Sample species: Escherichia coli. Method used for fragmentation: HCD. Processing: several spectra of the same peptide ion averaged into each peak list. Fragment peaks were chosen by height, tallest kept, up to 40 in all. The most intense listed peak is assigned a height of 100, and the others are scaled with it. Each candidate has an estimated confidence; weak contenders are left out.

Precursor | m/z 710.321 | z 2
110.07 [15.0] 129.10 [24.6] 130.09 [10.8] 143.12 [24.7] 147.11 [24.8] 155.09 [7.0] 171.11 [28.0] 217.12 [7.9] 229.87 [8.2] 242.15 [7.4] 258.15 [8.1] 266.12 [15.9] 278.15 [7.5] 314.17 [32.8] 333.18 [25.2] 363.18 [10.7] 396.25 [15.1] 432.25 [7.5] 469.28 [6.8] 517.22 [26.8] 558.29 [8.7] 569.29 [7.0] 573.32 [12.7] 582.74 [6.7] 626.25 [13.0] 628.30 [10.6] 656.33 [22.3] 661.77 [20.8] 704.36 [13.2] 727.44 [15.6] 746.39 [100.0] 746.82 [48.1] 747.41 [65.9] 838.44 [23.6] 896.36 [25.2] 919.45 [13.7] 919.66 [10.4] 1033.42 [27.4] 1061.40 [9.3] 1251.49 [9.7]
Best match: GIASM[Oxidation]HCSANVGEK
Estimated confidence: 85%
Close rivals: n/a
Theoretical neutral mass: 1418.6282 Da; Intensity explained: 24%; Protein: Phosphoenolpyruvate carboxykinase (ATP) (pckA, P22259); Protein positions: 227-240
Matched peaks:
  110.07 immonium H
  129.10 y1-18
  130.09 y1-17
  143.12 a2
  147.11 y1
  171.11 b2
  242.15 b3
  258.15 y2-18
  333.18 y3
  432.25 y4
  704.36 y7